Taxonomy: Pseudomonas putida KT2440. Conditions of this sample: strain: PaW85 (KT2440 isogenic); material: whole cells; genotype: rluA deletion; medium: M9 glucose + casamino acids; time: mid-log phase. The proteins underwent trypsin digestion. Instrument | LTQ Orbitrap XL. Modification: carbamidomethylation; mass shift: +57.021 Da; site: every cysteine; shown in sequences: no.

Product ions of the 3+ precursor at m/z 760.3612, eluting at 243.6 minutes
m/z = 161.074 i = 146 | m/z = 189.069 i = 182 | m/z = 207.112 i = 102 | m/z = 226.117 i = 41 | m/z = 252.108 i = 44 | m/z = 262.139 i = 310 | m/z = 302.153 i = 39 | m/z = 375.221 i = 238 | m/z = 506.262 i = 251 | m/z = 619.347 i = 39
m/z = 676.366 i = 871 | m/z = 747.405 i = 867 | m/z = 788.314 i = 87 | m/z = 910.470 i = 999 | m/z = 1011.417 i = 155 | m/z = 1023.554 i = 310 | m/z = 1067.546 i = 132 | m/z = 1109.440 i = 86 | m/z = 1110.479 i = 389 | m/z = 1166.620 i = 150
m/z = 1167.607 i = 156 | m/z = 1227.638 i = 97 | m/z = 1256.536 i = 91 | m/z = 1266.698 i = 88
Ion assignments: y2 262.139 | y3 375.221 | y4 506.262 | y5 619.347 | y6 676.366 | y7 747.405 | y8 910.470 | y9 1023.554 | y11 1227.638 | b2 189.069 | b8 788.314 | b11 1109.440 | b12 1256.536 | a2 161.074 | int. GLM 302.153
Top candidate: GMAEEGNVYTGFLYAGLMIDK
Chance of being right: 0.99
Competing matches: none found
Mods: none
Calculated monoisotopic mass: 2278.0650 Da
Matched intensity: 79%
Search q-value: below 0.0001
Species: Pseudomonas putida